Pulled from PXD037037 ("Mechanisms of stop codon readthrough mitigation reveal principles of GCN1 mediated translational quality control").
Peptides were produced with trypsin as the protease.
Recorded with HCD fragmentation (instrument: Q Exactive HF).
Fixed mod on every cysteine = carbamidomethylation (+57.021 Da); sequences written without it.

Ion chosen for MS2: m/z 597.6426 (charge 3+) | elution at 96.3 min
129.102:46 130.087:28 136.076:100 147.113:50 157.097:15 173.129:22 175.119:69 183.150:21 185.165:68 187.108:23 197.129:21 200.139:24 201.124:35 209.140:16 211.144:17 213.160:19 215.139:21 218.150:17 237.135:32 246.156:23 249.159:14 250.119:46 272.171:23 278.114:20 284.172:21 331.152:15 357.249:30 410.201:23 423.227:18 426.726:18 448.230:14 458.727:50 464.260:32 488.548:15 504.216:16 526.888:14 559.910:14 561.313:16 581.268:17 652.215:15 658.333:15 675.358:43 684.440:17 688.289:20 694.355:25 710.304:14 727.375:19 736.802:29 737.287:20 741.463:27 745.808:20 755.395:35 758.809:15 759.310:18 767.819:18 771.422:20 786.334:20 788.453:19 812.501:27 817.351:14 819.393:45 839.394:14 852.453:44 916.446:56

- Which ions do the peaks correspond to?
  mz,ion
147.11,y1
218.15,y2
819.39,y7
410.20,y7(2+)
916.45,y8
458.73,y8(2+)
448.23,b4
561.31,b5
675.36,b6
129.10,y1-18
130.09,y1-17
200.14,y2-18
201.12,y2-17
755.40,y7-64
852.45,y8-64
426.73,y8-64(2+)
331.15,b3-18
658.33,b6-17
771.42,b7-17
423.23,internal PPLD
464.26,internal HVLN

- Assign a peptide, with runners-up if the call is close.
  NPHVLNISPPLDM[Oxidation]EAK, near certain, 99%

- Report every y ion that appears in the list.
  y1, y2, y7 and y8.

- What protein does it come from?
  Hydroxysteroid dehydrogenase-like protein 2 (dhs-18, Q18639, Caenorhabditis elegans), residues 148 to 163.

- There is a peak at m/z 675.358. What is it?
  The m/z 675.358 peak is b6, meaning the first 6 residues (NPHVLN), charge 1+.

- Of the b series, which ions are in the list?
  b4, b5 and b6.